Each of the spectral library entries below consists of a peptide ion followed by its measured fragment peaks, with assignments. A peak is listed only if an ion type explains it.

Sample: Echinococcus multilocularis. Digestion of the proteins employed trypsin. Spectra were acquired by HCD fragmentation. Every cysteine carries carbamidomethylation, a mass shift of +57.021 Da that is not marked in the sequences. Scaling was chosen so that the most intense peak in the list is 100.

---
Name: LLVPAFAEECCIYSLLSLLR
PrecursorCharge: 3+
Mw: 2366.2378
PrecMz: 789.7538
peak_list:
  1237.6876: 10  # y10
  1077.6594: 20  # y9
  964.5798: 91  # y8
  801.5202: 60  # y7
  714.4885: 25  # y6
  645.2851: 19  # internal PAFAEE
  601.4035: 48  # y5
  516.2473: 13  # internal PAFAE
  488.3194: 51  # y4
  401.2871: 11  # y3
  387.2018: 12  # internal PAFA
  326.2441: 14  # b3
  316.1657: 14  # internal PAF
  288.2023: 11  # y2
  259.0911: 8  # internal EE
  227.1751: 100  # b2
  219.1132: 7  # internal AF
  201.1236: 21  # internal SL
  199.1802: 58  # a2
  183.1132: 9  # internal SL-H2O
  175.1188: 39  # y1
  173.1284: 10  # internal SL-CO
  169.0968: 19  # internal PA
Probability: 99%

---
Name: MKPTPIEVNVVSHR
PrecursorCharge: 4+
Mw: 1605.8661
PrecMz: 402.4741
peak_list:
  711.3918: 45  # y6
  597.3469: 31  # y5
  498.2781: 97  # y4
  461.2493: 10  # y8-H2O^2
  399.2099: 100  # y3
  357.1948: 12  # b3
  340.1754: 16  # b3-NH3
  312.1803: 15  # y2
  278.1525: 18  # b5^2
  260.1436: 10  # b2
  175.1191: 65  # y1
Probability: 99%

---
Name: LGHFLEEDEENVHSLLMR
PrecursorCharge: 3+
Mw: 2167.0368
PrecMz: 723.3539
peak_list:
  1342.6292: 10  # y11
  1098.5638: 15  # y9
  1070.4712: 10  # b9
  969.5264: 21  # y8
  941.4290: 13  # b8
  857.4144: 13  # y14^2
  855.4907: 21  # y7
  756.4175: 100  # y6
  697.3652: 12  # b6
  619.3599: 87  # y5
  568.3239: 14  # b5
  532.3291: 22  # y4
  455.2380: 24  # b4
  427.2450: 22  # a4
  419.2428: 17  # y3
  378.7132: 15  # y6^2
  342.1557: 16  # internal GHF
  308.1713: 75  # b3
  306.1572: 16  # y2
  290.1610: 18  # b3-H2O
  289.1325: 12  # y2-NH3
  285.1342: 31  # internal HF
  261.1599: 11  # internal FL
  257.1398: 15  # internal HF-CO
  245.0765: 13  # internal ED
  243.1342: 12  # internal LE
  233.1651: 19  # internal FL-CO
  215.1393: 12  # internal LE-CO
  195.0880: 25  # internal GH
  175.1189: 45  # y1
  171.1131: 10  # b2
Probability: 99%

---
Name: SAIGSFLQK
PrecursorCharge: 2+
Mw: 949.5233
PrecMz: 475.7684
peak_list:
  792.4617: 5  # y7
  679.3774: 20  # y6
  622.3494: 5  # y5
  405.2105: 6  # internal IGSF
  388.2545: 5  # y3
  292.1276: 7  # internal GSF
  275.1705: 8  # y2
  274.1187: 8  # internal GSF-H2O
  258.1440: 9  # y2-NH3
  257.1602: 5  # y2-H2O
  242.1493: 4  # internal LQ
  171.1124: 3  # internal IG
  159.0764: 18  # b2
  147.1124: 9  # y1
  143.1178: 4  # internal IG-CO
  131.0815: 37  # a2
  130.0864: 3  # y1-NH3
  129.1025: 17  # y1-H2O
  120.0810: 34  # imm(F)
  101.0712: 4  # imm(Q)
  86.0970: 100  # imm(L/I)
  84.0816: 6  # imm(K-NH3)
  84.0451: 5  # imm(Q-NH3)
Probability: 99%